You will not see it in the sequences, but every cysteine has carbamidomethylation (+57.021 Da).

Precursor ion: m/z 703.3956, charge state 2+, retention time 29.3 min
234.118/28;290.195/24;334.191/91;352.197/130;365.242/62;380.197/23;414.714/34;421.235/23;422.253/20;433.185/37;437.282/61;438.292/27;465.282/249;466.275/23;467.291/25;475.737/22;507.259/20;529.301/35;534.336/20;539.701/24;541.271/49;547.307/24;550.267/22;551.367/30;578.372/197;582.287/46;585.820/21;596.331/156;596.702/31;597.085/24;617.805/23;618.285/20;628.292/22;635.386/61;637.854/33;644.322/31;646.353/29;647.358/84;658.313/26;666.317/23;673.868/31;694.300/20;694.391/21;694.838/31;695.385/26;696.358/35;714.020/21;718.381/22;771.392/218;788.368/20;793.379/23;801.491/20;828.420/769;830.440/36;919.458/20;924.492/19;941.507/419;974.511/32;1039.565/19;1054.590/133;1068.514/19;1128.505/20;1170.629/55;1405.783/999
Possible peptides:
- ITHIIGPEAEGLR - fairly high
Chemical formula: C62H104N18O19
Mass error: +2.9 ppm
Intensity explained: 71%
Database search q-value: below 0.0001
Residues the ladder does not order: I1-T2, P7-R13
Labelled peaks:
334.191	b3-H2O
352.197	b3
414.714	y8 2+
465.282	b4
578.372	b5
596.331	y11 2+
635.386	b6
637.854	y12-H2O 2+
694.391	precursor-H2O 2+
771.392	y7
828.420	y8
924.492	y9-NH3
941.507	y9
1054.590	y10
1405.783	precursor

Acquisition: Sampled organism(s): Caulobacter vibrioides NA1000. Sample conditions: strain: NA1000; material: whole cells. The protease used was trypsin. Which instrument? timsTOF Pro.